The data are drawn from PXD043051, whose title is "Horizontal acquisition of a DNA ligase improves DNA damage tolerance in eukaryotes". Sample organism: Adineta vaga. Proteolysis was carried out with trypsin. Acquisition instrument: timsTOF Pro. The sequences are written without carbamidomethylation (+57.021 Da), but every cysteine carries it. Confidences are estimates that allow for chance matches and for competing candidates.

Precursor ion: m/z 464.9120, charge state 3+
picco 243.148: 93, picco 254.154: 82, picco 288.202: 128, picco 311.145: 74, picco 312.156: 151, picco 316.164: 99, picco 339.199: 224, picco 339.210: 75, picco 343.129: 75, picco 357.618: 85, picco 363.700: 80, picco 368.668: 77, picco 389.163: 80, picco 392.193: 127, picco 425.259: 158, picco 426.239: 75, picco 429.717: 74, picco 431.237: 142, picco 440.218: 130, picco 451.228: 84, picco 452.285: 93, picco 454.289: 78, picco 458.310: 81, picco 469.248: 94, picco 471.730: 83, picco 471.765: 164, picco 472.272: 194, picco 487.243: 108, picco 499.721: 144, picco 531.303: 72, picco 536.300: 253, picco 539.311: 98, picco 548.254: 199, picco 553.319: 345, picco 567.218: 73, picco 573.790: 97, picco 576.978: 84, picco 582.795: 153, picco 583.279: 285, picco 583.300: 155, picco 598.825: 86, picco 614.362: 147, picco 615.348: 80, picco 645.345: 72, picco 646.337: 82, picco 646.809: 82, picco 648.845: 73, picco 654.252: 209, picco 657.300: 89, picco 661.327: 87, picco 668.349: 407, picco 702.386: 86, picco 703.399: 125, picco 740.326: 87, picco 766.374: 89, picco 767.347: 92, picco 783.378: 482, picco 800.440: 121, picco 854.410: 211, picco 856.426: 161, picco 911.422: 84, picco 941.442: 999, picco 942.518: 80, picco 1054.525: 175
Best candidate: PIQISADDQHLR (confidence 99%)
Mods: none | Molecular formula: C59H97N19O20 | Theoretical neutral mass: 1391.7157 Da | Precursor error: -1.1 ppm | Matched intensity: 47% | Backbone bonds with an ion: 8 of 11 | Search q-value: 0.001 | Protein match: Uncharacterized protein (OKA104_LOCUS35693, A0A814IG52) | Position in protein: 151-162 | Stretches of unproven order: P1-Q3, L11-R12
Ion assignments: y(2)+ at 288.202, b(3)+ at 339.199, y(6)++ at 392.193, y(3)+ at 425.259, b(4)+ at 452.285, y(4)-NH3+ at 536.300, b(5)+ at 539.311, y(4)+ at 553.319, y(10)-H2O++ at 582.795, y(10)-NH3++ at 583.279, y(10)-H2O++ isotope at 583.300, y(5)+ at 668.349, y(6)+ at 783.378, y(7)+ at 854.410, y(8)+ at 941.442, y(9)+ at 1054.525